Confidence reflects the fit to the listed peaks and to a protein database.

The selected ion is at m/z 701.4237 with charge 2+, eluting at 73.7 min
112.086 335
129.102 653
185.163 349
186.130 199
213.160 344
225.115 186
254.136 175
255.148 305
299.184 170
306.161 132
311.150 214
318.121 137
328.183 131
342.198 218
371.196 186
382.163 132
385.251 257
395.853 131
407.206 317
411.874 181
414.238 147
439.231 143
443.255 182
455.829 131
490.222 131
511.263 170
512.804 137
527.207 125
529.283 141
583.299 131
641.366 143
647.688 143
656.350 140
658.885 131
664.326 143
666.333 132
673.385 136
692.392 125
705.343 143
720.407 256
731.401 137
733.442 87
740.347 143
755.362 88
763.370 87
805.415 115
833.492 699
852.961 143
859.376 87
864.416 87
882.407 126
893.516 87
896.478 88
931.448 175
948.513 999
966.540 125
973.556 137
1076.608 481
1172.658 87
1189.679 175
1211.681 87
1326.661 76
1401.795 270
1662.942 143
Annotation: immonium R-NH3 (112.09) | a2 (185.16) | b2 (213.16) | y2-NH3 (255.15) | y3 (385.25) | y6 (720.41) | y7 (833.49) | y8 (948.51) | y9 (1076.61) | y10-NH3 (1172.66) | y10 (1189.68)
Matches: {"VLIKDLSFTLPR": 0.99}
Elemental formula: C66H112N16O17
Bond coverage: 6 of 11
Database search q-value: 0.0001
From protein: Energy-dependent translational throttle protein EttA (ettA, Q8NMW0)
Location: 335-346
Taxon: Corynebacterium glutamicum
Order not fixed by the main ion series: V1-L2, S7-T9, L10-R12

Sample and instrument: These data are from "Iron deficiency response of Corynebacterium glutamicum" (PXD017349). The biological source of the sample is Corynebacterium glutamicum ATCC 13032. Experimental condition: strain: ATCC 13032; genotype: wild type; material: cells; medium: glucose minimal medium; time: late exponential phase; treatment: regular iron; dose: 36 µM iron. Digestion of the proteins employed trypsin. Spectrometer: TripleTOF 6600.